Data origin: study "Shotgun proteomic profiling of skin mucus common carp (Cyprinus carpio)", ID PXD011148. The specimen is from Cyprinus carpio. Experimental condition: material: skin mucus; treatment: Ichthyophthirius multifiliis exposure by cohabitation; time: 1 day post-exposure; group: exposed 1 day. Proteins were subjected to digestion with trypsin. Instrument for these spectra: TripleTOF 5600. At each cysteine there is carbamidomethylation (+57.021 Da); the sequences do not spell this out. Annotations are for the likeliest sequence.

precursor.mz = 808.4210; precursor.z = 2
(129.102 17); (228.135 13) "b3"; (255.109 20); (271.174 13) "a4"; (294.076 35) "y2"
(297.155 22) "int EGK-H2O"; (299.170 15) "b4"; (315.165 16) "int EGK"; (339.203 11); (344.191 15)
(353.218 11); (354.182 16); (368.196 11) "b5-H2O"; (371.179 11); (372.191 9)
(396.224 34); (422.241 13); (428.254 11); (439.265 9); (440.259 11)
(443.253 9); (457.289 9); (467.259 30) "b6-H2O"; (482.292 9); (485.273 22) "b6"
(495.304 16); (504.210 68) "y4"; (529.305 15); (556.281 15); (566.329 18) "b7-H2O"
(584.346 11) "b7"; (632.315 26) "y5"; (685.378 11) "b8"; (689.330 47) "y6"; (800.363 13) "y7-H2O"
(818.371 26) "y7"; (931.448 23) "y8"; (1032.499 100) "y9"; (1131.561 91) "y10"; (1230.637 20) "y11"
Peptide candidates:
1. LGGASVVTLEGKPLCD, probability 0.99
Modifications: only the fixed ones
Theoretical neutral mass: 1614.8287 Da
Intensity explained: 71%
Backbone bonds with an ion: 11 of 15
Precursor neutral mass: 1614.827 Da
Residues whose order the peaks leave open: L1-G3, P13-L14, C15-D16